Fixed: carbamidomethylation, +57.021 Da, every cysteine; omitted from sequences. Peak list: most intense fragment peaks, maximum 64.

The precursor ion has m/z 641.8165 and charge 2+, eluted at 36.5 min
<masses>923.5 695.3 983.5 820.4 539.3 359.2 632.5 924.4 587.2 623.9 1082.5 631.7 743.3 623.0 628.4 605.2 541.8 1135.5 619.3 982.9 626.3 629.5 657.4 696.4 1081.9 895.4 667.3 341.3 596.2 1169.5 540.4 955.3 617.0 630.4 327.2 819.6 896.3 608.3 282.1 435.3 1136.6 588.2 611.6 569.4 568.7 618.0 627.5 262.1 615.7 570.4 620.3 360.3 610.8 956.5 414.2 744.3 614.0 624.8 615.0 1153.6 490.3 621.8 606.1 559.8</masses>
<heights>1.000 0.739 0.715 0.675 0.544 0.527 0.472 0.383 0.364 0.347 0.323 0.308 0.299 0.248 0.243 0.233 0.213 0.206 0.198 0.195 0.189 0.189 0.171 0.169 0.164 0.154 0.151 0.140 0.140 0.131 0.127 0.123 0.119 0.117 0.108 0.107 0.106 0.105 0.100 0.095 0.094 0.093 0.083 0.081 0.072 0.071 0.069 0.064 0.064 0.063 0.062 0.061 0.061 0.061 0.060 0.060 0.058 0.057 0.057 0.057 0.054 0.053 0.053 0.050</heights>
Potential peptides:
#1 ISVYYNESSSK[Label:13C(6)] (prob. 99%)
Molecular formula: C50[13C]6H85N13O21 | Monoisotopic mass: 1281.6184 Da | Mass error: +0.0 ppm | Explained intensity: 27% | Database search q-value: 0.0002 | Protein match: Tubulin beta-6 chain (Tubb6, Q922F4) | Location: 47-57 | Species: Mus musculus | Residues whose order the peaks leave open: N6-E7, S9-K11
Annotated peaks: 983.5 -> y8, 820.4 -> y7, 632.5 -> parent-18^2, 1082.5 -> y9, 541.8 -> y9^2, 626.3 -> b5, 657.4 -> y6, 1169.5 -> y10, 327.2 -> y3, 608.3 -> b5-18, 435.3 -> a4, 956.5 -> b8, 414.2 -> y4

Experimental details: The sample material stems from Mus musculus. Sample details: strain: TtT/GF; material: cultured cells; silac mix: vehicle (light) and TGFβ (heavy); fraction: fraction 11. For digestion, trypsin was used. The mass spectrometer was LTQ Orbitrap. Fragment tolerance: 0.5 m/z.